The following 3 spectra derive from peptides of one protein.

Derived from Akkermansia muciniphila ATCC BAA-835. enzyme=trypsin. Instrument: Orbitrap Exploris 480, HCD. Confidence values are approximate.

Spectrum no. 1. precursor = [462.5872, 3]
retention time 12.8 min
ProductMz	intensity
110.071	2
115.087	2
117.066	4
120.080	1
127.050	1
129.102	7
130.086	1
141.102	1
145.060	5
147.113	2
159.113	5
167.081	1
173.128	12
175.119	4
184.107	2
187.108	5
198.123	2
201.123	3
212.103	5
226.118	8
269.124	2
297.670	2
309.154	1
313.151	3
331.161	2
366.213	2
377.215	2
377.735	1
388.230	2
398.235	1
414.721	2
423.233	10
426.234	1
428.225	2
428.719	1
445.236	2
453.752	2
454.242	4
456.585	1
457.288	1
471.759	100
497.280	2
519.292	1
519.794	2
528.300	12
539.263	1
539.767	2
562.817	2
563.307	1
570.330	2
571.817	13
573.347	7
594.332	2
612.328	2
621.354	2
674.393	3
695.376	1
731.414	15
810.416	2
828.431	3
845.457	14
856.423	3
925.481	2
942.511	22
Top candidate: GSVSLPNGTGKNVR [99%]
Ion assignments: 471.759 = y9++; 942.511 = y9; 731.414 = y7; 845.457 = y8; 571.817 = y11++; 528.300 = y10++; 173.128 = int. SL-CO; 423.233 = y8++; 226.118 = b3-H2O; 573.347 = y5; 212.103 = int. PN; 159.113 = int. SV-CO; 187.108 = int. SV; 145.060 = b2; 117.066 = a2; 175.119 = y1; 201.123 = int. SL; 674.393 = y6; 828.431 = y8-NH3; 313.151 = b4-H2O; 388.230 = y3; 184.107 = int. PN-CO; 414.721 = y8-NH3++; 621.354 = y12++; 366.213 = y7++; 925.481 = y9-NH3; 331.161 = b4; 562.817 = y11-H2O++; 519.794 = y10-H2O++ 13C; 269.124 = int. PNG; 519.292 = y10-H2O++; 563.307 = y11-NH3++; 456.585 = p-H2O+++; 127.050 = b2-H2O; 426.234 = b5-H2O

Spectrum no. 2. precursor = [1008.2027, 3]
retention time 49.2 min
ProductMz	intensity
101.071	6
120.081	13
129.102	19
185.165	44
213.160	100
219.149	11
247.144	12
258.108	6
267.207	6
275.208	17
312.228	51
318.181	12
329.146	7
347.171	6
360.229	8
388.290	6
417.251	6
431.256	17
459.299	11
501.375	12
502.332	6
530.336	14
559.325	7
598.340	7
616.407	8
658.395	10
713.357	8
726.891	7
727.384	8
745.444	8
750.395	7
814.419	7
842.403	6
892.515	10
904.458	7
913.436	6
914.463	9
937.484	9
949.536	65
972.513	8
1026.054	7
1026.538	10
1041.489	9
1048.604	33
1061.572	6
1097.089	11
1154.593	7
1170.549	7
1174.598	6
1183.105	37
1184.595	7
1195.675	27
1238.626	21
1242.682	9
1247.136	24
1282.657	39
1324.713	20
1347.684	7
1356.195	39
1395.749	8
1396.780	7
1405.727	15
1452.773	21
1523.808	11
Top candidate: VLVFAQGDAAKAAQEAGAEFVGFEDLIKK [99%]
Ion assignments: 213.160 = b2; 949.536 = y8; 312.228 = b3; 185.165 = a2; 1282.657 = y25++; 1356.195 = y26++; 1183.105 = y23++; 1048.604 = y9; 1195.675 = y10; 1247.136 = y24++; 1452.773 = y13; 1238.626 = y24-NH3++; 1324.713 = y11; 129.102 = y1-H2O; 275.208 = y2; 1405.727 = y27++; 530.336 = b5; 120.081 = immonium F; 501.375 = y4; 318.181 = int. VFA; 247.144 = int. VF; 459.299 = b4; 1097.089 = y21++; 1523.808 = y14; 219.149 = int. VF-CO; 658.395 = b6; 892.515 = y7; 914.463 = b19++; 1242.682 = b13; 937.484 = y27+++; 1395.749 = y12; 360.229 = int. LVF; 616.407 = y5; 745.444 = y6; 972.513 = b10; 750.395 = b15++; 1026.054 = y19++; 904.458 = y26+++; 1347.684 = y26-NH3++; 1154.593 = y22++; 814.419 = b17++; 726.891 = y13++; 329.146 = int. AQE; 598.340 = y10++; 1174.598 = y23-NH3++; 347.171 = int. FAQ; 101.071 = immonium Q; 1061.572 = y20++; 258.108 = int. QE; 388.290 = y3

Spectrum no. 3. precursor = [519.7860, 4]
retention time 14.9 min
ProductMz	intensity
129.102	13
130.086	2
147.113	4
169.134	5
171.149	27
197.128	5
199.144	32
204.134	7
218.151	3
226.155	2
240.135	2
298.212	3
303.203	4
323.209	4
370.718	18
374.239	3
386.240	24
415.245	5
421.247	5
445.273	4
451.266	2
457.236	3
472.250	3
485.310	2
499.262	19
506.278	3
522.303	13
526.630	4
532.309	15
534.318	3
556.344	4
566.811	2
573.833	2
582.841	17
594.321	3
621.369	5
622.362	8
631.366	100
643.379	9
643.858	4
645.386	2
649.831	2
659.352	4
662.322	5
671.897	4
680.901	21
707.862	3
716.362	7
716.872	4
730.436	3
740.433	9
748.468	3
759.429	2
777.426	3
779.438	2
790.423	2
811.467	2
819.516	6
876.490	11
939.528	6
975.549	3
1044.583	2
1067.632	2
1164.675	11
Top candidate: AGRVDYKVDKNANISAAVGK [99%]
Ion assignments: 499.262 = b5; 532.309 = y6; 129.102 = y1-H2O; 204.134 = y2; 716.362 = b13++; 662.322 = b6; 147.113 = y1; 643.858 = y13++; 445.273 = y5; 303.203 = y3; 526.630 = y15+++; 659.352 = b12++; 594.321 = y12++; 707.862 = b13-NH3++; 374.239 = y4; 759.429 = y8; 790.423 = b7; 130.086 = y1-NH3; 566.811 = b10++; 645.386 = y7
Probably mixed in: VVVPPKGAAPSAVPAAK [z=3] - 199.144 = b2; 218.151 = y2; 298.212 = b3; 386.240 = y4; 485.310 = y5; 556.344 = y6; 643.379 = y7; 740.433 = y8; 748.468 = b8; 811.467 = y9; 939.528 = y11; 1164.675 = y13

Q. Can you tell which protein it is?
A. Large ribosomal subunit protein uL1 (rplA, B2UQY5).

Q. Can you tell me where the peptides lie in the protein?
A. GSVSLPNGTGKNVR (62-75), VLVFAQGDAAKAAQEAGAEFVGFEDLIKK (76-104), AGRVDYKVDKNANISAAVGK (159-178).

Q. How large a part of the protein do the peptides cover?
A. Together they cover 63 out of 233 residues (27%).